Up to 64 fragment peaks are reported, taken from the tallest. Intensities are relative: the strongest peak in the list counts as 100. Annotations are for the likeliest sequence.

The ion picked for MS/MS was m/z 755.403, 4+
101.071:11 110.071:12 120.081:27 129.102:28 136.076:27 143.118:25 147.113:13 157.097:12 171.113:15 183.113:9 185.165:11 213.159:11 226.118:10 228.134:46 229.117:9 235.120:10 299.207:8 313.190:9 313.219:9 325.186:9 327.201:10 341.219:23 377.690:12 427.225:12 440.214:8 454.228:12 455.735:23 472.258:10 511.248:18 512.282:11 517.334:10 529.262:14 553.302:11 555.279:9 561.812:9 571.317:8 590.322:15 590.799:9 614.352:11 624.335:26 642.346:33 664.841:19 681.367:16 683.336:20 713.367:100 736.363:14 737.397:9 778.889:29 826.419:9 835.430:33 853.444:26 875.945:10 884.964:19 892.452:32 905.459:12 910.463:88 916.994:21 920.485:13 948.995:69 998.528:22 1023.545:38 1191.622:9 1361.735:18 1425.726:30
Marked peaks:
147.113,y1 +K
517.334,y5
1191.622,y10
664.841,y11^2+ +H
1425.726,y12 +P
713.367,y12^2+
778.889,y13^2+ +M
835.430,y14^2+ +I
884.964,y15^2+ +V
920.485,y16^2+ +A
948.995,y17^2+ +G
998.528,y18^2+ +V
555.279,b5
683.336,b6 +Q
853.444,b8 +AV
910.463,b9 +G
1023.545,b10 +I
129.102,y1-18
1361.735,y12-64
681.367,y12-64^2+
826.419,y14-18^2+
916.994,y17-64^2+
736.363,b7-18
892.452,b9-18
171.113,a2
157.097,int VG
185.165,int IV-28
213.159,int IV
226.118,int PQ
228.134,int QV
229.117,int VE
235.120,int PH
325.186,int PQV
327.201,int GIVG
341.219,int AVGI
454.228,int PQVE
101.071,Q immonium
110.071,H immonium
136.076,Y immonium
ID: TPQVEQAVGIVGAVIMPHNM[+15.9949]YLHSALVK
How sure: 90%
Close rivals: PTQVEQAVGIVGAVIMPHNM[+15.9949]YLHSALVK, probability 10%
Modifications: oxidation on M20 | Elemental formula: C135H220N36O38S2 | Share of listed intensity explained: 72% | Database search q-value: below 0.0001 | Order not shown by the fragments: T1-E5, A7-V8, N19-H23, S24-V27

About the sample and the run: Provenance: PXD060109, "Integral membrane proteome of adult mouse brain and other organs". Source organism: Mus musculus. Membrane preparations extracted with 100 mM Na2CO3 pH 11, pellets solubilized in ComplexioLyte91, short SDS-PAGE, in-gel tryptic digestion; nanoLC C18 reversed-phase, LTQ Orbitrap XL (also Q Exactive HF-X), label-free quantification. Experimental condition: genotype: wild type; material: kidney; extract: integral membrane fraction (carbonate-extracted); time: adult. Peptides were generated by digestion with trypsin.